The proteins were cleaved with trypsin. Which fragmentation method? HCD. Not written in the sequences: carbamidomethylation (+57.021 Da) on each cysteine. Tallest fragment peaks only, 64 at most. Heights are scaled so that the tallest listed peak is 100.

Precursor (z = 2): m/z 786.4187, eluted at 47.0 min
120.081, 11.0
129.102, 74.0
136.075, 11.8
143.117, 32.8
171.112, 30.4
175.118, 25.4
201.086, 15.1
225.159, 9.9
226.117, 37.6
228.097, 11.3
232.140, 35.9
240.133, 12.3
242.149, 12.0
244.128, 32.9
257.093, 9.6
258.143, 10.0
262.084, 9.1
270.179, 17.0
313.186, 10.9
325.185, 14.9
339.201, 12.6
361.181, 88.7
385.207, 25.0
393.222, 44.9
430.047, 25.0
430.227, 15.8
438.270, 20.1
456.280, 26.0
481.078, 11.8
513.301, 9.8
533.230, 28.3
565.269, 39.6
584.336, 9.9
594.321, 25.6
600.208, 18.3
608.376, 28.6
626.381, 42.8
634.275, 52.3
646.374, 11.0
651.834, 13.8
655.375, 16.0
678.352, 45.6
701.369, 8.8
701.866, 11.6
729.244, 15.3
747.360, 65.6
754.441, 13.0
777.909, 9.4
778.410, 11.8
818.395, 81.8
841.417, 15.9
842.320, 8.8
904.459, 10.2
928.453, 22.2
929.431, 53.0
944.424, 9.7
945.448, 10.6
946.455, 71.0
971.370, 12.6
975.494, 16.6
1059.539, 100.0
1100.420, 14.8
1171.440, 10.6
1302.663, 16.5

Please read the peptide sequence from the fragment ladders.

Taking the precursor at m/z 786.4187 with its charge of 2+, we get a neutral mass of 1570.823 Da.

y-ion ladder, read starting at the C-terminus, from H2O plus a proton (19.018):
y1 175.118: +156.100 = R
y2 232.140: +57.022 = G
y3 361.181: +129.041 = E
y5 533.230: +172.049 = possibly D + G (order not shown)
y6 634.275: +101.045 = T
y7 747.360: +113.085 = L/I
y8 818.395: +71.035 = A
y9 946.455: +128.060 = Q
y10 1059.539: +113.084 = L/I
y12 1302.663: +243.124 = possibly D + K, or R + S (order not shown)
From the final y ion to the full peptide (MH+): 269.17 = possibly L/I + R (order not shown)

The b ions, taken from the N-terminus, build up from a proton (1.007):
b2 171.112: +170.105 = possibly A + V, or G + L/I (order not shown)
b3 270.179: +99.067 = V
b4 385.207: +115.028 = D
b5 513.301: +128.094 = K
b6 626.381: +113.080 = L/I
b7 754.441: +128.060 = Q

These steps get as far as [170.105]VDKLQALT[172.049]EGR, leaving the gaps open. I and L are not distinguished.

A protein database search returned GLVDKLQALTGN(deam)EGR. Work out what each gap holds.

- GL: calculated 170.106, observed 170.105
- GN(deam): calculated 172.048, observed 172.049
Peptide mass: 1570.831 Da (calculated).

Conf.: 99%
Assignments: 143.117 = a2 | 171.112 = b2 | 175.118 = y1 | 232.140 = y2 | 242.149 = internal LQ | 244.128 = internal DK | 270.179 = b3 | 313.186 = internal LQA | 361.181 = y3 | 385.207 = b4 | 456.280 = internal LVDK | 513.301 = b5 | 533.230 = y5 | 594.321 = y11(2+) | 608.376 = b6-18 | 626.381 = b6 | 634.275 = y6 | 651.834 = y12(2+) | 701.369 = y13(2+) | 701.866 = y13(2+) M+1 | 747.360 = y7 | 754.441 = b7 | 777.909 = precursor-17(2+) | 778.410 = precursor-17(2+) M+1 | 818.395 = y8 | 928.453 = y9-18 | 929.431 = y9-17 | 946.455 = y9 | 1059.539 = y10 | 1302.663 = y12